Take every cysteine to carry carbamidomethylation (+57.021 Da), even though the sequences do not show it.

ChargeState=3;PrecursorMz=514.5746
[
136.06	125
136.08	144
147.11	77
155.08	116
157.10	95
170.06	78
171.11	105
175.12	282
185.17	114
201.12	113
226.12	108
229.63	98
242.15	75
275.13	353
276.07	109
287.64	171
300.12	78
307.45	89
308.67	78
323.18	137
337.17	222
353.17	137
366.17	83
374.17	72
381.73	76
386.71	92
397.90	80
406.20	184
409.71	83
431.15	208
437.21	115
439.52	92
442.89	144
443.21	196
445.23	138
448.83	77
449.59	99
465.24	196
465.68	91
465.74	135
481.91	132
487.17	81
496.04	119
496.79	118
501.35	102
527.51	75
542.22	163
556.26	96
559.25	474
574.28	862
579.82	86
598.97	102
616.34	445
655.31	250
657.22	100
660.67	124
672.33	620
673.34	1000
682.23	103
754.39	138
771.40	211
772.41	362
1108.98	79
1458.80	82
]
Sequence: HHGLEVVIKNDS[+79.9663]N
Confidence: 99%
Modifications: phosphorylation on S12 | Monoisotopic mass: 1540.7035 Da | Intensity explained: 47% | Backbone bonds with an ion: 6 of 12 | Measured neutral mass: 1540.702 Da
Fragment annotation:
internal-GL	171.11
b2	275.13
b5²⁺	287.64
b6²⁺	337.17
b7²⁺	386.71
y4-H3PO4	431.15
internal-HGLE	437.21
b4	445.23
b5-H2O	556.26
y5-H3PO4	559.25
b5	574.28
y5	657.22
y6-H3PO4	672.33
b6	673.34
y7-H3PO4	771.40
b7	772.41

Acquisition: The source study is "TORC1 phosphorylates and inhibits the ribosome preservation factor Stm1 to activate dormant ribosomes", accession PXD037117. The study covers Saccharomyces cerevisiae and Homo sapiens. The sample: extract: phosphopeptides (Fe(III)-IMAC enrichment). What were the spectra measured on? Orbitrap Fusion Lumos.